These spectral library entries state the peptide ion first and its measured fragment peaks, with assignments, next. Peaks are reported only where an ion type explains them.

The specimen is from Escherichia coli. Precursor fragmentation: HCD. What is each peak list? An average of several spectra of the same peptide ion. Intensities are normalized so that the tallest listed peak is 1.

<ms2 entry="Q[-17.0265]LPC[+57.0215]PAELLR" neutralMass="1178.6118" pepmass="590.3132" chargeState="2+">
<mzs>955.502 858.450 698.419 681.394 601.367 555.223 530.330 478.255 429.729 426.180 420.724 411.224 401.287 349.713 322.176 298.139 288.203 197.128 175.119 169.097 133.043 86.097</mzs>
<intensities>0.038 0.109 1.000 0.018 0.046 0.013 0.047 0.174 0.061 0.018 0.012 0.017 0.067 0.055 0.026 0.027 0.029 0.049 0.080 0.012 0.018 0.097</intensities>
<label>"y8" "y7" "y6" "y6-NH3" "y5" "internal PC[+57.0215]PAE" "y4" "y8++" "y7++" "internal PC[+57.0215]PA" "y7-H2O++" "internal PAEL" "y3" "y6++" "b3" "internal PAE" "y2" "a2" "y1" "internal PA" "C(cam) immonium" "L/I immonium"</label>
</ms2>
Confidence: high

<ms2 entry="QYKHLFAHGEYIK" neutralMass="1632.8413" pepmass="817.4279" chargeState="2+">
<mzs>1214.637 1077.580 964.495 808.923 808.430 746.386 735.871 679.326 678.831 609.326 607.823 597.793 274.120 264.136 147.114 129.103</mzs>
<intensities>0.409 0.311 0.388 1.000 0.606 0.207 0.198 0.342 0.243 0.222 0.161 0.209 0.180 0.204 0.213 0.638</intensities>
<label>"y10" "y9" "y8" "precursor-NH3++" "precursor-H2O++" "y6" "b12-NH3++" "b11-NH3++" "b11-H2O++" "y5" "y10++" "b10-NH3++" "b2-H2O" "a2" "y1" "y1-H2O"</label>
</ms2>
Confidence: high

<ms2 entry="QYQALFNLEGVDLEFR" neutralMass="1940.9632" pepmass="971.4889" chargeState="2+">
<mzs>1650.858 1522.793 1451.753 1338.670 1191.603 1174.583 1077.559 964.474 835.432 679.343 564.315 491.225 474.198 473.215 451.231 420.188 403.161 402.177 363.167 322.187 313.187 305.161 300.156 292.129 286.140 275.103 274.119 264.134 262.119 243.134 229.118 228.135 215.139 201.124 200.140 200.103 187.072 185.129 175.119 158.093 157.134 136.076 120.081 102.055 101.071</mzs>
<intensities>0.125 0.289 0.285 0.640 0.453 0.108 0.243 0.316 0.455 0.146 0.647 0.121 0.399 0.228 0.099 0.344 1.000 0.256 0.133 0.431 0.152 0.116 0.128 0.400 0.137 0.220 0.246 0.454 0.096 0.126 0.096 0.120 0.124 0.162 0.100 0.161 0.220 0.105 0.986 0.130 0.089 0.346 0.411 0.085 0.401</intensities>
<label>"y14" "y13" "y12" "y11" "y10" "y10-NH3" "y9" "y8" "y7" "y5" "y4" "b4" "b4-NH3" "b4-H2O" "y3" "b3" "b3-NH3" "b3-H2O" "internal YQA" "y2" "internal QAL" "y2-NH3" "internal LEG" "b2" "internal EGV" "b2-NH3" "b2-H2O" "a2" "internal FN" "internal LE" "internal DL" "internal NL" "internal LE-CO" "internal DL-CO" "internal NL-CO" "internal QA" "internal EG" "internal AL" "y1" "y1-NH3" "internal AL-CO" "Y immonium" "F immonium" "E immonium" "a1"</label>
</ms2>
Confidence: high

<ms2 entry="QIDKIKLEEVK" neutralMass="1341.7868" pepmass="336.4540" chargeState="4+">
<mzs>745.452 709.427 617.354 599.346 581.332 551.333 504.269 486.259 476.283 468.248 429.772 411.761 375.226 373.229 372.180 367.891 364.718 339.168 332.203 331.953 246.183 225.126 147.114 130.087 129.103 102.056</mzs>
<intensities>0.051 0.036 0.124 0.041 0.170 0.039 0.074 0.063 0.037 0.093 0.041 0.072 0.041 0.062 0.042 0.049 0.044 0.054 0.049 0.060 0.224 0.091 0.361 0.316 1.000 0.188</intensities>
<label>"y6" "b6-NH3" "y5" "y5-H2O" "b5-NH3" "y9++" "y4" "y4-H2O" "b8-NH3++" "b4-NH3" "y7++" "b7-NH3++" "y3" "y6++" "internal LEE" "y9+++" "y6-NH3++" "b3-H2O" "precursor-NH3++++" "precursor-H2O++++" "y2" "b2-NH3" "y1" "y1-NH3" "y1-H2O" "E immonium"</label>
</ms2>
Confidence: high

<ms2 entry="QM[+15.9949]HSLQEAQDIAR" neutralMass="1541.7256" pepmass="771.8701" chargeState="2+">
<mzs>1267.639 1130.580 1043.548 930.465 913.441 802.406 673.365 634.325 483.167 474.268 396.133 359.240 349.162 258.091 246.157 229.117 225.098 212.103 201.124 175.119 158.092 110.071 101.071</mzs>
<intensities>0.350 0.729 0.473 0.451 0.135 0.324 0.351 0.186 0.139 0.074 0.136 0.505 0.159 0.159 0.183 0.228 0.228 0.092 0.374 0.756 0.117 1.000 0.216</intensities>
<label>"y11" "y10" "y9" "y8" "y8-NH3" "y7" "y6" "y11++" "b4-NH3" "y4" "b3-NH3" "y3" "b3-CH4SO" "b2-H2O" "y2" "internal DI" "internal HS" "b2-CH4SO" "internal SL" "y1" "y1-NH3" "H immonium" "a1"</label>
</ms2>
Confidence: high